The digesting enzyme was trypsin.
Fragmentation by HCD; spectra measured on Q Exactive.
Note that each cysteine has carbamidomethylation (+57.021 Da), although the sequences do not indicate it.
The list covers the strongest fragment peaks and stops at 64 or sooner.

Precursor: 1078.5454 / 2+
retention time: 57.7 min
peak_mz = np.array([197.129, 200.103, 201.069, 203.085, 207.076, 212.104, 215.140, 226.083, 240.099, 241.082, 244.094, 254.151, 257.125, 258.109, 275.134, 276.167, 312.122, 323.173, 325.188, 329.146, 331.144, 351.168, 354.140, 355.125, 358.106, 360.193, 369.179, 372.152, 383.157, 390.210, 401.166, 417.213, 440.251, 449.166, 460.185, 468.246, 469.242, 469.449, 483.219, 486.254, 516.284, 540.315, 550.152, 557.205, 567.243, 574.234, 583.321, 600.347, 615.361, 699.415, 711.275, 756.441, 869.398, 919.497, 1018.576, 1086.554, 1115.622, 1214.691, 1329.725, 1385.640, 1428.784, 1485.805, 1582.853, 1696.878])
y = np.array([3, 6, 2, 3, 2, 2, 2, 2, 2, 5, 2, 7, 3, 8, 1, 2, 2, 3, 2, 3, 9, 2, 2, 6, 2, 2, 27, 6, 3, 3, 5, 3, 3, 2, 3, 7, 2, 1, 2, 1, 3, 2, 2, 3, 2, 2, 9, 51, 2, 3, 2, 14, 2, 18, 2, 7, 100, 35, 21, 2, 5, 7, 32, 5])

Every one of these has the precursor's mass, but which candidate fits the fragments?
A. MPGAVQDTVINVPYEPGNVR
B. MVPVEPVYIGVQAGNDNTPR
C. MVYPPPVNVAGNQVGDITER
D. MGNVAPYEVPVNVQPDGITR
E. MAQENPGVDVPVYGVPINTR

Option E, MAQENPGVDVPVYGVPINTR. Matched b and y ions by option: 0 for A, 0 for B, 0 for C, 1 for D and 17 for E.

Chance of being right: 99%
Peaks accounted for: 197.13 int. VP | 200.10 int. AQ | 203.09 b2 | 212.10 int. NP | 226.08 int. EN-H2O | 240.10 int. QE-H2O | 244.09 int. EN | 254.15 int. PGV | 258.11 int. QE | 276.17 y2 | 325.19 int. PIN | 329.15 int. AQE | 331.14 b3 | 354.14 int. QEN-H2O | 360.19 int. PVY | 369.18 int. PGVD | 372.15 int. QEN | 390.21 y3 | 417.21 int. PVYG | 460.19 b4 | 468.25 int. PGVDV | 516.28 int. PVYGV | 557.21 b5-NH3 | 574.23 b5 | 583.32 y5-NH3 | 600.35 y5 | 699.42 y6 | 711.28 b7-NH3 | 756.44 y7 | 919.50 y8 | 1018.58 y9 | 1115.62 y10 | 1214.69 y11 | 1329.73 y12 | 1428.78 y13 | 1485.81 y14 | 1582.85 y15